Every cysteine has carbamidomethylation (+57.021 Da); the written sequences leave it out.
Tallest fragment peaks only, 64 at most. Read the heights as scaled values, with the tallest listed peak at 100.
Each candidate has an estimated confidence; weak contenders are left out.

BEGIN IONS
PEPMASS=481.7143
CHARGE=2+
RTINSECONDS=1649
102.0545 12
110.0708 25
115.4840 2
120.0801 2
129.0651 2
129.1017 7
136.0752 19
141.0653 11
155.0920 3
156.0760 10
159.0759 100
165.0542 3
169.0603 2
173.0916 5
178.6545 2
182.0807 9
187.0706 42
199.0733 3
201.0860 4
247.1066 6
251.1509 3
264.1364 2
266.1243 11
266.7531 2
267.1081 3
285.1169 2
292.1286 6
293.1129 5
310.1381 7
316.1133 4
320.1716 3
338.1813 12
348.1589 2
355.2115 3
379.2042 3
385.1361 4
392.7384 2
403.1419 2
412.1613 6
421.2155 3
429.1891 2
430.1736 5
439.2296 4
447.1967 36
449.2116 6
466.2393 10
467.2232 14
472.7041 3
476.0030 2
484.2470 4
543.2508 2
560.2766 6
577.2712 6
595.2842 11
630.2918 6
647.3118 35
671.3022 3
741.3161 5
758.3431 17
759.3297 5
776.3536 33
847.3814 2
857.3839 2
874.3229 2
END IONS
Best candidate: DAESIHQY (99%)
PTMs: none; Molecular formula: C41H59N11O16; Precursor error: -0.1 ppm; Explained intensity: 79%; Cleavages seen: 6 of 7; Protein match: Puromycin-sensitive aminopeptidase (NPEPPS, P55786); Protein's organism: Homo sapiens; Precursor neutral mass: 961.414 Da; Order taken from the database: D1-A2
Fragment assignments: 182.08 y1 +Y, 310.14 y2 +Q, 447.20 y3 +H, 560.28 y4 +I, 647.31 y5 +S, 776.35 y6 +E, 187.07 b2 +DA, 316.11 b3 +E, 403.14 b4 +S, 292.13 y2-H2O, 293.11 y2-NH3, 429.19 y3-H2O, 430.17 y3-NH3, 543.25 y4-NH3, 630.29 y5-NH3, 758.34 y6-H2O, 759.33 y6-NH3, 169.06 b2-H2O, 385.14 b4-H2O, 159.08 a2, 472.70 parent-H2O++, 173.09 internal AE-CO, 201.09 internal AE, 251.15 internal IH, 266.12 internal HQ, 320.17 internal SIH-H2O, 338.18 internal SIH, 379.20 internal IHQ, 466.24 internal SIHQ, 467.22 internal ESIH, 102.05 Imm-E, 110.07 Imm-H, 136.08 Imm-Y

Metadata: The sample material stems from Homo sapiens. Fragmentation: HCD.